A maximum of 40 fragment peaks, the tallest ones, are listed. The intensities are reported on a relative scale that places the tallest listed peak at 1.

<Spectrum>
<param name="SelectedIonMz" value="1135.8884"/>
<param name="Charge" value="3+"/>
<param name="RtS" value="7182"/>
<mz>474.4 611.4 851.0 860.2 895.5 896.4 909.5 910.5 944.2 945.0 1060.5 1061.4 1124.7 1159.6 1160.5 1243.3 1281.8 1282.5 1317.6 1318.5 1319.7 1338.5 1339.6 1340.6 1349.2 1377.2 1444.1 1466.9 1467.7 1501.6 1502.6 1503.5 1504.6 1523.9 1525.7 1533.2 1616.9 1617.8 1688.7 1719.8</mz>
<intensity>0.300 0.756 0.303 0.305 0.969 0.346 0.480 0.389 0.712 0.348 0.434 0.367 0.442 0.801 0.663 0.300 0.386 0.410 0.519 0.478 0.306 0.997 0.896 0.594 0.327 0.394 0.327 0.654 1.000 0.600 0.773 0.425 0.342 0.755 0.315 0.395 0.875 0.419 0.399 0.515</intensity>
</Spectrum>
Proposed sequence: [TMT6plex]-QYPC[Nethylmaleimide]TLVGTWNTWYGEQDQAVHLWR
P(correct): 90%
Theoretical neutral mass: 3404.6240 Da | Error: +5.7 ppm | Bond coverage: 10 of 24 | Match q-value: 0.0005 | Species: Mus musculus | Precursor neutral mass: 3404.643 Da | Order not shown by the fragments: Q1-L6, G8-T9, W10-T12, E16-D18, Q19-V21, L23-R25
Peak assignments: [(474.4, "y(3)"), (611.4, "y(4)"), (851.0, "b(12)-H2O++"), (860.2, "b(12)++"), (909.5, "y(7)"), (1060.5, "b(6)"), (1061.4, "b(6) M+1"), (1159.6, "b(7)"), (1160.5, "b(7) M+1"), (1281.8, "y(10)"), (1317.6, "b(9)"), (1318.5, "b(9) M+1"), (1338.5, "y(11)"), (1339.6, "y(11) M+1"), (1466.9, "b(22)++"), (1501.6, "y(12)")]

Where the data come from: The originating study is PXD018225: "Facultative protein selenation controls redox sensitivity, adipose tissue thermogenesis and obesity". Species of origin: Mus musculus. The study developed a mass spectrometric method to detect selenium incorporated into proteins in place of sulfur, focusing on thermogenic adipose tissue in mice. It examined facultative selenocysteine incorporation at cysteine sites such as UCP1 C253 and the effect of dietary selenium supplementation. Protease: trypsin. Note that the data were acquired on LTQ Orbitrap Velos with CID fragmentation. Fragment tolerance: 0.5 m/z.